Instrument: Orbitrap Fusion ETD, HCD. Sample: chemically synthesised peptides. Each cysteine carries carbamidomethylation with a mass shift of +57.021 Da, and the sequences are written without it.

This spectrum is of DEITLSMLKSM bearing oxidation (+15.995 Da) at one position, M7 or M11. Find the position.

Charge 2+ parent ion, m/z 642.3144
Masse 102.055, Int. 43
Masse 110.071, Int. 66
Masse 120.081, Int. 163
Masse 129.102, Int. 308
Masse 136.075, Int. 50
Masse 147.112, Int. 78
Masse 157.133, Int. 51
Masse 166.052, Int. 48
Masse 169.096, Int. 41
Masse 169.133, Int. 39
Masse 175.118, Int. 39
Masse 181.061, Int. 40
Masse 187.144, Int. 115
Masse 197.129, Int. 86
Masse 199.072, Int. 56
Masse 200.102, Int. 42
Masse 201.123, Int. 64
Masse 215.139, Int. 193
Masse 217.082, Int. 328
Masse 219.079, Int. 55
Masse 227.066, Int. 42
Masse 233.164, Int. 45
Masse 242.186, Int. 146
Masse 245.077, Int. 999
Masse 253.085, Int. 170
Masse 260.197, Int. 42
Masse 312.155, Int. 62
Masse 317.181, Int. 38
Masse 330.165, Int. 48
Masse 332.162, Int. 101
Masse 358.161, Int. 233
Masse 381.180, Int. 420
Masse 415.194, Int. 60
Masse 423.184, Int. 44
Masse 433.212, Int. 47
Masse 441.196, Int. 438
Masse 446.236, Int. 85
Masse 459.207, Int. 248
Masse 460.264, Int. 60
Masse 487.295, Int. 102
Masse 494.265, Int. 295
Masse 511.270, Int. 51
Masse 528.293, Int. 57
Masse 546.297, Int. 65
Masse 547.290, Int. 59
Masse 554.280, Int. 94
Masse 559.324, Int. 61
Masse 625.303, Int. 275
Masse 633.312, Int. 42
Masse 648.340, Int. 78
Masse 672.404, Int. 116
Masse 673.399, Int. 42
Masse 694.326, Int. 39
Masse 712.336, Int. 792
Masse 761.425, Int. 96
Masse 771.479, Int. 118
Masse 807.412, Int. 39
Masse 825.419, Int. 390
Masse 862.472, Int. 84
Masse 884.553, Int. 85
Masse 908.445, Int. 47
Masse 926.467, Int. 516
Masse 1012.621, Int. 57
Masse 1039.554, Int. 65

The modification lies on M11, hence DEITLSMLKSM[Oxidation]. y(2) at 253.085, y(3) at 381.180 and y(4) at 494.265 can be matched with the modification on M11, but not with it on M7.

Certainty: firm, 99%
Ions assigned:
| m/z | ion |
|---|---|
| 102.055 | immonium E |
| 166.052 | y(1) |
| 187.144 | int IT-CO |
| 197.129 | int IT-H2O |
| 201.123 | int LS |
| 215.139 | int IT |
| 217.082 | a(2) |
| 219.079 | int SM |
| 227.066 | b(2)-H2O |
| 242.186 | int LK |
| 245.077 | b(2) |
| 253.085 | y(2) |
| 317.181 | y(3)-CH4SO |
| 330.165 | a(3) |
| 332.162 | int LSM |
| 358.161 | b(3) |
| 381.180 | y(3) |
| 433.212 | int TLSM |
| 441.196 | b(4)-H2O |
| 459.207 | b(4) |
| 460.264 | int SMLK |
| 494.265 | y(4) |
| 511.270 | y(9)-H2O^2 |
| 554.280 | b(5)-H2O |
| 625.303 | y(5) |
| 633.312 | prec-H2O^2 |
| 648.340 | y(6)-CH4SO |
| 694.326 | y(6)-H2O |
| 712.336 | y(6) |
| 761.425 | y(7)-CH4SO |
| 807.412 | y(7)-H2O |
| 825.419 | y(7) |
| 862.472 | y(8)-CH4SO |
| 926.467 | y(8) |
| 1039.554 | y(9) |